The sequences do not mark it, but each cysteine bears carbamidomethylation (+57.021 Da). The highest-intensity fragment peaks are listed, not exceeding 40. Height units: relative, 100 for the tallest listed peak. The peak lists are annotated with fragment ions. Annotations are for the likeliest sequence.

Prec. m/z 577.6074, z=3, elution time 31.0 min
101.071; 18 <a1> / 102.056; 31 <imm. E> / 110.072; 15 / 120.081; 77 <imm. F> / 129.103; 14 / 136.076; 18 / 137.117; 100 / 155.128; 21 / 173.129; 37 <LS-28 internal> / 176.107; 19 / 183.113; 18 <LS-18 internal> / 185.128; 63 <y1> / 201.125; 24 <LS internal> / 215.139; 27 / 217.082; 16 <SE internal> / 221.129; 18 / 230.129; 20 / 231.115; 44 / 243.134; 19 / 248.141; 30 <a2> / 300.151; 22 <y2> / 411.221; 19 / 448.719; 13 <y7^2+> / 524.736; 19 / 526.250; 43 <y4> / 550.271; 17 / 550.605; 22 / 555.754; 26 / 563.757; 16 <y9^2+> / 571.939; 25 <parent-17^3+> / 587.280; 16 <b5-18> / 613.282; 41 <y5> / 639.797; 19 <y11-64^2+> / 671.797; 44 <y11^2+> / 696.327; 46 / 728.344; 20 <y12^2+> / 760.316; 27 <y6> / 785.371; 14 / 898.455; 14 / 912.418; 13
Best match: QFLSETEK[+8.0142]M[+15.9949]SPEDR[+10.0083] (prob. 99%)
Calculated mass: 1729.7948 Da | Error: +3.2 ppm | Matched intensity: 54% | Bond coverage: 9 of 13 | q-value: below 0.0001 | Measured neutral mass: 1729.800 Da | Order taken from the database: Q1-F2, S4-E5, T6-E7, P11-E12

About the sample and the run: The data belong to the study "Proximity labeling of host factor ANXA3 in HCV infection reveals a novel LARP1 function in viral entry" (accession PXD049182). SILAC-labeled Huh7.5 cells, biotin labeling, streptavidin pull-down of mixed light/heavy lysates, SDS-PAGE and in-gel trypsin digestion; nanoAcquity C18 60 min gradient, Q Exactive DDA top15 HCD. Conditions of this sample: organism: Homo sapiens; hepatitis C virus; strain: Huh7.5; material: cell lysate streptavidin pull-down; extract: biotinylated proteins, streptavidin enrichment, in-gel trypsin digest. Enzymatic digestion was performed using trypsin. Mass spectrometer Q Exactive, fragmentation HCD.